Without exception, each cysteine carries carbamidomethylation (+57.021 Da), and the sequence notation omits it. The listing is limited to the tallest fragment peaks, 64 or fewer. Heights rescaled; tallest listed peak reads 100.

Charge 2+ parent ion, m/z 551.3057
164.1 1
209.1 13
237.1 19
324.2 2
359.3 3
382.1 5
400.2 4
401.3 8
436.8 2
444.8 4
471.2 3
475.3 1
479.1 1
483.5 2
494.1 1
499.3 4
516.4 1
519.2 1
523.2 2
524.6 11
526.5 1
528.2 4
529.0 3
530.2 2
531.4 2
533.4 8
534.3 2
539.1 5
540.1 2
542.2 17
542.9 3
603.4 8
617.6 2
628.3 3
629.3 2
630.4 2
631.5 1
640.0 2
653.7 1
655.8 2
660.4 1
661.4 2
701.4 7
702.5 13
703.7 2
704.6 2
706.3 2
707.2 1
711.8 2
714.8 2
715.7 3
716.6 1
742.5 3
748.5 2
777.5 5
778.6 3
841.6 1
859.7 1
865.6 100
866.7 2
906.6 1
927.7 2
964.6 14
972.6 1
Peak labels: 401.3 y3 | 603.4 y5 | 702.5 y6 | 865.6 y7 | 964.6 y8 | 237.1 b2 | 400.2 b3 | 701.4 b6 | 382.1 b3-H2O | 209.1 a2 | 542.2 parent-H2O++ | 703.7 y6 isotope | 866.7 y7 isotope
Assignment: HVYVSDLLR (prob. 99%)
Formula: C50H80N14O14; Theoretical neutral mass: 1100.5978 Da; Intensity explained: 63%; Bond coverage: 5 of 8; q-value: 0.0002; From protein: phosphoglycerate mutase (2,3-diphosphoglycerate-dependent) (NWMN_0367, A0A0H3K6X8); Position in protein: 54-62; Protein's organism: Staphylococcus aureus; Residues the ladder does not order: S5-D6, L7-R9

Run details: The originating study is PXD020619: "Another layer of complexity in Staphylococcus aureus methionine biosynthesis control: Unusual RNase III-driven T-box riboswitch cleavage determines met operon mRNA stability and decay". Sampled organism(s): Staphylococcus aureus subsp. aureus str. Newman. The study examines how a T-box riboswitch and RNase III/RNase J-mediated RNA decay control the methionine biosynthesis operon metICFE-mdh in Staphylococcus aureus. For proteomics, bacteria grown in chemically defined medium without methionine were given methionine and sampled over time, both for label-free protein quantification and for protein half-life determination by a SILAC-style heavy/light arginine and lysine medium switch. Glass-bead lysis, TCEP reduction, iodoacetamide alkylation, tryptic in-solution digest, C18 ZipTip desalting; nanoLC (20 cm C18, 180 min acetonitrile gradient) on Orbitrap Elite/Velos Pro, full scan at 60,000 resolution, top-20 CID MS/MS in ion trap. The proteins were cleaved with trypsin. Frag. method: CID. The fragment scans are low resolution (about ±0.5 m/z).